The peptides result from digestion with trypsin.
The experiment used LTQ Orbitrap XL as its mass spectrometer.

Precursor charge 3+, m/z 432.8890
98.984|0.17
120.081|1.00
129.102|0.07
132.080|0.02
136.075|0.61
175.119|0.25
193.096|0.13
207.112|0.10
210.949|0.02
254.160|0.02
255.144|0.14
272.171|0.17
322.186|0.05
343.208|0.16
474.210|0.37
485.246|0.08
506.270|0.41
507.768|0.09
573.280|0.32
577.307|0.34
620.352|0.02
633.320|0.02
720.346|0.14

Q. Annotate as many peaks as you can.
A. 175.119: y1; 272.171: y2; 343.208: y3; 506.270: y4; 577.307: y5; 474.210: b4; 573.280: b5; 720.346: b6; 254.160: y2-H2O; 255.144: y2-NH3; 120.081: imm(F); 136.075: imm(Y)

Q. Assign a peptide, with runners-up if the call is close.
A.
1. MRADVFAYAPR | very high

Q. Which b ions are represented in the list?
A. b4, b5 and b6.

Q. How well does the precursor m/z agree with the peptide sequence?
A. The calculated value is m/z 432.8888, and the resulting error is +0.5 ppm.

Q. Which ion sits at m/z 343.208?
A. The signal at m/z 343.208 is annotated y3: the last 3 residues (APR), charge 1+.